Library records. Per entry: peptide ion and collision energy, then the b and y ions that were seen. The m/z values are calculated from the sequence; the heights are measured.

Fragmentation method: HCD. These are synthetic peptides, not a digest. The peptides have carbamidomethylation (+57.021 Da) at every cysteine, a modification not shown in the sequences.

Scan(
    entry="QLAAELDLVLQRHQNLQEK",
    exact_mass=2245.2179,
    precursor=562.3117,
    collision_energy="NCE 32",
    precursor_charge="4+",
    msms={147.11: (19, "y1"), 242.15: (12, "b2"), 276.16: (5, "y2"), 313.19: (3, "b3"), 404.21: (3, "y3"), 431.91: (10, "y10+++"), 464.93: (6, "y11+++"), 502.62: (11, "y12+++"), 513.27: (3, "b5"), 517.30: (3, "y4"), 526.78: (7, "y8++"), 540.97: (11, "y13+++"), 578.66: (13, "y14+++"), 590.81: (23, "y9++"), 621.67: (11, "y15+++"), 631.34: (8, "y5"), 645.35: (14, "y16+++"), 647.35: (100, "y10++"), 669.03: (6, "y17+++"), 696.89: (71, "y11++"), 741.38: (9, "b7"), 744.42: (2, "b13++"), 753.43: (41, "y12++"), 759.40: (6, "y6"), 810.94: (63, "y13++"), 867.49: (34, "y14++"), 896.46: (5, "y7"), 932.01: (9, "y15++")}
)

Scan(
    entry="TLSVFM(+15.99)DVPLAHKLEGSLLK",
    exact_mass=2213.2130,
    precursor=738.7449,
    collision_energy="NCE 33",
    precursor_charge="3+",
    msms={147.11: (9, "y1"), 187.14: (100, "y3++"), 215.14: (36, "b2"), 260.20: (7, "y2"), 302.17: (15, "b3"), 373.28: (2, "y3"), 401.24: (2, "b4"), 512.81: (2, "y9++"), 517.33: (6, "y5"), 548.33: (4, "y10++"), 604.87: (1, "y11++"), 646.38: (5, "y6"), 653.40: (37, "y12++"), 702.93: (15, "y13++"), 728.39: (1, "b13++"), 759.46: (8, "y7"), 760.45: (15, "y14++"), 833.96: (13, "y15++"), 887.56: (8, "y8"), 907.50: (24, "y16++"), 957.03: (5, "y17++"), 1000.55: (17, "y18++"), 1024.61: (8, "y9"), 1095.65: (5, "y10"), 1305.79: (30, "y12"), 1519.88: (2, "y14")}
)

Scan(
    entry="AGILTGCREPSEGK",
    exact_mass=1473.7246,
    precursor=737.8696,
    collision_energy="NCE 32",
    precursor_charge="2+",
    msms={129.07: (2, "b2"), 147.11: (14, "y1"), 204.13: (55, "y2"), 242.15: (81, "b3"), 333.18: (11, "y3"), 355.23: (10, "b4"), 420.21: (6, "y4"), 456.28: (6, "b5"), 510.23: (5, "y9++"), 513.30: (1, "b6"), 517.26: (37, "y5"), 528.27: (1, "b10++"), 560.76: (27, "y10++"), 617.30: (55, "y11++"), 636.31: (2, "b12++"), 646.30: (4, "y6"), 664.82: (4, "b13++"), 673.33: (2, "b7"), 673.84: (14, "y12++"), 702.35: (14, "y13++"), 802.41: (7, "y7"), 829.43: (6, "b8"), 958.48: (27, "b9"), 962.44: (13, "y8"), 1019.46: (66, "y9"), 1055.53: (4, "b10"), 1120.51: (100, "y10"), 1142.56: (11, "b11"), 1233.59: (42, "y11"), 1271.60: (38, "b12"), 1328.63: (13, "b13")}
)

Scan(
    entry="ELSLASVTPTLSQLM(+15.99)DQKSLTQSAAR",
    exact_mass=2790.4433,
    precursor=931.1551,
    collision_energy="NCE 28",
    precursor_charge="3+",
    msms={175.12: (6, "y1"), 243.13: (16, "b2"), 246.16: (3, "y2"), 317.19: (2, "y3"), 330.17: (20, "b3"), 404.23: (6, "y4"), 443.25: (6, "b4"), 514.29: (11, "b5"), 532.28: (5, "y5"), 601.32: (4, "b6"), 633.33: (10, "y6"), 732.88: (4, "y13++"), 746.42: (7, "y7"), 796.91: (4, "y14++"), 801.44: (3, "b8"), 833.45: (21, "y8"), 840.42: (16, "y15++"), 896.96: (6, "y16++"), 898.49: (2, "b9"), 947.49: (4, "y17++"), 961.54: (7, "y9"), 996.01: (100, "y18++"), 1046.54: (78, "y19++"), 1089.60: (20, "y10"), 1096.07: (25, "y20++"), 1130.59: (7, "b21++"), 1139.59: (50, "y21++"), 1175.11: (35, "y22++"), 1199.65: (2, "b12"), 1204.63: (10, "y11"), 1231.65: (6, "y23++"), 1275.17: (7, "y24++"), 1351.66: (8, "y12"), 1464.75: (4, "y13"), 1592.81: (2, "y14"), 1679.84: (5, "y15")}
)

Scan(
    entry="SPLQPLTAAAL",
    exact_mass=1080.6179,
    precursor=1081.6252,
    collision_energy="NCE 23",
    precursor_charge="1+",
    msms={185.09: (1, "b2"), 298.18: (1, "b3"), 426.23: (17, "b4"), 446.26: (1, "y5"), 523.29: (4, "b5"), 636.37: (27, "b6"), 656.40: (100, "y7"), 737.42: (28, "b7"), 784.46: (11, "y8"), 808.46: (55, "b8"), 879.49: (83, "b9"), 897.54: (4, "y9"), 950.53: (97, "b10"), 994.59: (1, "y10")}
)

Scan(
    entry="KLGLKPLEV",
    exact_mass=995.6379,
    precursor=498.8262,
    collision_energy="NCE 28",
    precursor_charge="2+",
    msms={118.09: (13, "y1"), 242.19: (18, "b2"), 247.13: (8, "y2"), 299.21: (6, "b3"), 375.77: (5, "b7++"), 412.29: (20, "b4"), 434.78: (1, "y8++"), 440.29: (42, "b8++"), 457.27: (55, "y4"), 540.39: (22, "b5"), 585.36: (16, "y5"), 637.44: (2, "b6"), 698.44: (5, "y6"), 750.52: (27, "b7"), 755.47: (100, "y7"), 868.55: (73, "y8"), 879.57: (19, "b8")}
)

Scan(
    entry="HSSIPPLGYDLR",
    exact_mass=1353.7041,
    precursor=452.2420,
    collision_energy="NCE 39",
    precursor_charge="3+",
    msms={175.12: (17, "y1"), 225.10: (16, "b2"), 261.64: (7, "b5++"), 283.65: (1, "y4++"), 288.20: (76, "y2"), 310.16: (1, "b6++"), 312.13: (13, "b3"), 403.23: (6, "y3"), 417.23: (1, "y7++"), 425.21: (100, "b4"), 465.76: (1, "y8++"), 522.27: (6, "b5"), 566.29: (3, "y4"), 623.31: (30, "y5"), 736.40: (11, "y6"), 789.43: (1, "b8"), 833.45: (11, "y7"), 930.50: (1, "y8")}
)

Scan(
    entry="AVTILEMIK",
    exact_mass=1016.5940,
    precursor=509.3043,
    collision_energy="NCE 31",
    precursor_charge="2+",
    msms={147.11: (9, "y1"), 171.11: (36, "b2"), 260.20: (9, "y2"), 272.16: (11, "b3"), 317.19: (1, "y5++"), 373.73: (1, "y6++"), 385.24: (1, "b4"), 391.24: (14, "y3"), 424.25: (2, "y7++"), 520.28: (15, "y4"), 633.36: (63, "y5"), 746.45: (24, "y6"), 847.50: (100, "y7"), 946.56: (2, "y8")}
)

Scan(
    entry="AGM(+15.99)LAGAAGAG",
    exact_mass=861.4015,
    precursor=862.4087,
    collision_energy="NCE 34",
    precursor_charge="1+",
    msms={129.07: (6, "b2"), 147.08: (5, "y2"), 204.10: (7, "y3"), 275.14: (10, "y4"), 276.10: (100, "b3"), 389.19: (43, "b4"), 403.19: (7, "y6"), 460.22: (33, "b5"), 474.23: (7, "y7"), 517.24: (27, "b6"), 587.31: (2, "y8"), 588.28: (34, "b7"), 659.32: (12, "b8"), 716.34: (10, "b9"), 787.38: (3, "b10")}
)

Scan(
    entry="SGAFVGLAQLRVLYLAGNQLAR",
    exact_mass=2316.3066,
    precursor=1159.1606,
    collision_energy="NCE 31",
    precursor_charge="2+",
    msms={175.12: (100, "y1"), 216.10: (26, "b3"), 246.16: (18, "y2"), 363.17: (43, "b4"), 462.23: (17, "b5"), 519.26: (15, "b6"), 632.34: (18, "b7"), 658.36: (30, "y6"), 703.38: (14, "b8"), 729.40: (32, "y7"), 807.98: (17, "y14++"), 831.44: (10, "b9"), 842.48: (27, "y8"), 843.49: (12, "y15++"), 928.55: (12, "y17++"), 980.04: (13, "b19++"), 1005.55: (28, "y9"), 1100.62: (20, "b11"), 1118.63: (35, "y10"), 1217.70: (35, "y11"), 1312.77: (22, "b13"), 1475.84: (17, "b14"), 1588.92: (18, "b15"), 1659.96: (19, "b16"), 1831.02: (11, "b18")}
)

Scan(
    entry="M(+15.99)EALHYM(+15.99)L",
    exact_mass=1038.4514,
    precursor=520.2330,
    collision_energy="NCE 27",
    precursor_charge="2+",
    msms={132.10: (21, "y1"), 277.09: (52, "b2"), 279.14: (30, "y2"), 299.64: (2, "b5++"), 348.12: (34, "b3"), 381.17: (28, "b6++"), 382.19: (3, "y6++"), 442.20: (41, "y3"), 446.72: (8, "y7++"), 454.69: (100, "b7++"), 461.21: (10, "b4"), 579.26: (33, "y4"), 598.27: (26, "b5"), 692.34: (41, "y5"), 761.33: (22, "b6"), 763.38: (98, "y6"), 892.42: (28, "y7"), 908.36: (15, "b7")}
)